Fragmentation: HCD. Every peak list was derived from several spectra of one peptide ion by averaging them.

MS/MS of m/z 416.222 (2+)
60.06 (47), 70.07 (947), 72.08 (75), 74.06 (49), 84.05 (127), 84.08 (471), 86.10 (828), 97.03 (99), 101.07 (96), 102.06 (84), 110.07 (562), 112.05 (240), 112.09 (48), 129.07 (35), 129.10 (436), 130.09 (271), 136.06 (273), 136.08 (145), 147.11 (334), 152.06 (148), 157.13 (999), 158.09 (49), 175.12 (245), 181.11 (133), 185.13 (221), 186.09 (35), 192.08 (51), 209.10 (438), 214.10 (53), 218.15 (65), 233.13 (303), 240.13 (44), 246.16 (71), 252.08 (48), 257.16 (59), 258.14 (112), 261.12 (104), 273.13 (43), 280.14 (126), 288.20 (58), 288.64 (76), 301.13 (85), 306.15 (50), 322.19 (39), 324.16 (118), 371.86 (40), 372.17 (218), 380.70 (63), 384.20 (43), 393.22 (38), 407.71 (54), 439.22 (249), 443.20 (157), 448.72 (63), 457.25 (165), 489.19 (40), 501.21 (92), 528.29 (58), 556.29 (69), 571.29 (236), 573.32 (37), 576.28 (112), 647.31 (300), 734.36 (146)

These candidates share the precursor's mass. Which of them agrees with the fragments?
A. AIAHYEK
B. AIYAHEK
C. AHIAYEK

Result: A, AIAHYEK. How many b and y ions match? 10 for A, 6 for B and 7 for C.

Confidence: 99%
Ion assignments: E-H2O immonium at 84.05 | K-NH3 immonium at 84.08 | L/I immonium at 86.10 | E immonium at 102.06 | H immonium at 110.07 | y1-H2O at 129.10 | y1-NH3 at 130.09 | Y immonium at 136.08 | y1 at 147.11 | a2 at 157.13 | internal-AH-CO at 181.11 | b2 at 185.13 | internal-AH at 209.10 | y2-H2O at 258.14 | internal-HY-CO at 273.13 | y4++ at 288.64 | internal-HY at 301.13 | internal-IAH at 322.19 | y5++ at 324.16 | internal-AHY at 372.17 | y6++ at 380.70 | b4 at 393.22 | precursor-NH3++ at 407.71 | y3 at 439.22 | internal-AHYE at 501.21 | a5 at 528.29 | b5 at 556.29 | y4 at 576.28 | y5 at 647.31